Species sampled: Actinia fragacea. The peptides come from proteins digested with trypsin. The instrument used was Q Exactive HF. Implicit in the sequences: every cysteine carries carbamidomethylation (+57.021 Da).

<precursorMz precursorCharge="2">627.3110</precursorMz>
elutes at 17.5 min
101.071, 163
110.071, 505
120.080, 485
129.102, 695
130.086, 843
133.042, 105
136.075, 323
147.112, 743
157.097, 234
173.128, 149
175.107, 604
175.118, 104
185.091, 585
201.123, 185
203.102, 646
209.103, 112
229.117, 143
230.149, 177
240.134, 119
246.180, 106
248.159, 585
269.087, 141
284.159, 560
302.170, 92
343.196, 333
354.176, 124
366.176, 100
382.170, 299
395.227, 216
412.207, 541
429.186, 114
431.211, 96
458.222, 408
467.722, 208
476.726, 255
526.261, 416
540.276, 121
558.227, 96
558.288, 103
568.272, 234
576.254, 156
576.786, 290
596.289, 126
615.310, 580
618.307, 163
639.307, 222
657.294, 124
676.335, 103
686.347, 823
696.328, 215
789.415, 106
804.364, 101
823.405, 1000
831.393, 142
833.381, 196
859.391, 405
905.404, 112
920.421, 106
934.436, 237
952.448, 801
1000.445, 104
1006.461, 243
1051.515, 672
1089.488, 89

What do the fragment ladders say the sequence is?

Given a precursor m/z of 627.3110 and a charge of 2+, the neutral mass equals 1252.607 Da.

Starting from water plus a proton (19.018), the y series reads from the C-terminus:
y1 147.112: +128.094 = K
y2 248.159: +101.047 = T
y3 395.227: +147.068 = F
y4 558.288: +163.061 = Y
y5 615.310: +57.022 = G
y6 686.347: +71.037 = A
y7 823.405: +137.058 = H
y8 952.448: +129.043 = E
y9 1051.515: +99.067 = V
Beyond the last y ion, up to the whole peptide (MH+): 202.10 = perhaps T + T

Starting from a proton (1.007), the b series reads from the N-terminus:
b2 203.102: +202.095 = a gap, perhaps A + M, or T + T
b3 302.170: +99.068 = V
b4 431.211: +129.041 = E
b5 568.272: +137.061 = H
b6 639.307: +71.035 = A
b7 696.328: +57.021 = G
b8 859.391: +163.063 = Y
b9 1006.461: +147.070 = F
Mass difference, last b ion to MH+ minus H2O: 229.14 = a gap, perhaps K + T

What the steps support is <gap 202.095>VEHAGYFTK; they leave the rest open.

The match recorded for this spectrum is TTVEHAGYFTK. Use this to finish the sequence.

TT weighs 202.095, for the gap of 202.095.
Calculated mass 1252.609 Da; observed 1252.607 Da.

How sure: 99%
What each peak is:
y7	823.405
y1-17	130.086
y6	686.347
y8	952.448
y1	147.112
y1-18	129.102
y9	1051.515
b2	203.102
a2	175.107
b2-18	185.091
y2	248.159
y5	615.310
b3-18	284.159
y7^2+	412.207
imm(H)	110.071
imm(F)	120.080
y9^2+	526.261
b8	859.391
imm(Y)	136.075
y10^2+	576.786
y8^2+	476.726
b9	1006.461
y8-18	934.436
b5	568.272
b6	639.307
y3	395.227
b7	696.328
y8-18^2+	467.722
int(TV)	201.123
y2-18	230.149
precursor-18^2+	618.307
int(TV-28)	173.128
int(VE)	229.117
a8	831.393
y4-18	540.276
int(HAGY)	429.186
int(HA)	209.103
y4	558.288
int(VEH)	366.176
b4	431.211
b3	302.170
b10-18	1089.488